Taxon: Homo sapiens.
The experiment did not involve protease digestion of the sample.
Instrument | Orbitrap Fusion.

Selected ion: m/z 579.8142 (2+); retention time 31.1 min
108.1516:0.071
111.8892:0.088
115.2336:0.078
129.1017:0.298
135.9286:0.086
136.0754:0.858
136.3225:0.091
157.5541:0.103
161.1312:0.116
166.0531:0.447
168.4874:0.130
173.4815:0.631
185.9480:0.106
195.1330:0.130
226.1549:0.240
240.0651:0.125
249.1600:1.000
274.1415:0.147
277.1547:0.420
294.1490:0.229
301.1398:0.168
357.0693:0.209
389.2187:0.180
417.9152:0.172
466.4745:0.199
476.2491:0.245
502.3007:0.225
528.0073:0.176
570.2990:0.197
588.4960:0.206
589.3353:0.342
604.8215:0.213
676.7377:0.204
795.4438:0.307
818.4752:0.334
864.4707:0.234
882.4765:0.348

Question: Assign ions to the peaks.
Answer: 136.0754 imm. Y; 166.0531 y(1); 226.1549 internal PK; 249.1600 a(2); 277.1547 b(2); 294.1490 y(2); 389.2187 internal PKY; 476.2491 internal SPKY; 502.3007 internal PKYI; 570.2990 y(4); 589.3353 b(5); 795.4438 y(6); 818.4752 y(7)-CH4SO; 864.4707 y(7)-H2O; 882.4765 y(7)

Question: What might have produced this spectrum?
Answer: YLSPKYIKM[Oxidation]
Chance of being right: 0.99

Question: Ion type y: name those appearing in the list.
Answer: y1, y2, y4, y6 and y7.

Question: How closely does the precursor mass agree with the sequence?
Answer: m/z (calc) = 579.8150; error = -1.4 ppm.

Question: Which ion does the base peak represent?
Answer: m/z 249.1600 is identified as a(2), representing the first 2 residues (YL), charge 1+, minus CO.

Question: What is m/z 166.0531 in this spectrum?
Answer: m/z: 166.0531 | Ion: y(1) | Description: the last residue (M), charge 1+